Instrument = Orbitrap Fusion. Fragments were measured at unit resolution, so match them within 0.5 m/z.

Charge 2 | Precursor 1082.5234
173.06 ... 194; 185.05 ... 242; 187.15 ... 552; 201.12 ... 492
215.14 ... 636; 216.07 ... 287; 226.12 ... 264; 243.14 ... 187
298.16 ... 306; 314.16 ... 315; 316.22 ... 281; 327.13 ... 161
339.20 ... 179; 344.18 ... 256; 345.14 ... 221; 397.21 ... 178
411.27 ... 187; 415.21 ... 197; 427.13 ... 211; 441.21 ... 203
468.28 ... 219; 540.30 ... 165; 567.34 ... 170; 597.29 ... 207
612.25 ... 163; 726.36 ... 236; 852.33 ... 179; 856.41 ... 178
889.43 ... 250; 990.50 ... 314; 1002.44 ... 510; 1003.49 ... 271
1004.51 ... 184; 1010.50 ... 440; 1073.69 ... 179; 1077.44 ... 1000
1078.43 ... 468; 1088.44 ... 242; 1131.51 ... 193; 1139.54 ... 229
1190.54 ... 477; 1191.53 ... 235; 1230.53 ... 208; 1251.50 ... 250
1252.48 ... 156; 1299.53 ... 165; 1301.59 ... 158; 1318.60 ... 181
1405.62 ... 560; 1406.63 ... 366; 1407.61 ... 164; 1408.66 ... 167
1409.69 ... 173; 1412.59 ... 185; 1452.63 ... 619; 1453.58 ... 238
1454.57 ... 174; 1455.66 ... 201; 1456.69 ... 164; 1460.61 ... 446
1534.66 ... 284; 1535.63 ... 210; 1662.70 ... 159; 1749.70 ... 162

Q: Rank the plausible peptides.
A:
* AELTSQESQISTYEEELAK[+8.0142] (99%)

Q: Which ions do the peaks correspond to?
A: 173.06 -> a2 | 201.12 -> b2 | 226.12 -> y2 | 314.16 -> b3 | 339.20 -> y3 | 397.21 -> b4-H2O | 415.21 -> b4 | 468.28 -> y4 | 597.29 -> y5 | 612.25 -> b6-H2O | 726.36 -> y6 | 889.43 -> y7 | 990.50 -> y8 | 1073.69 -> p-H2O²⁺ | 1077.44 -> y9 | 1078.43 -> y9 13C | 1190.54 -> y10 | 1191.53 -> y10 13C | 1301.59 -> y11-NH3 | 1318.60 -> y11 | 1405.62 -> y12 | 1406.63 -> y12 13C | 1534.66 -> y13 | 1535.63 -> y13 13C | 1662.70 -> y14 | 1749.70 -> y15

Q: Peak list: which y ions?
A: y2, y3, y4, y5, y6, y7, y8, y9, y10, y11, y12, y13, y14 and y15.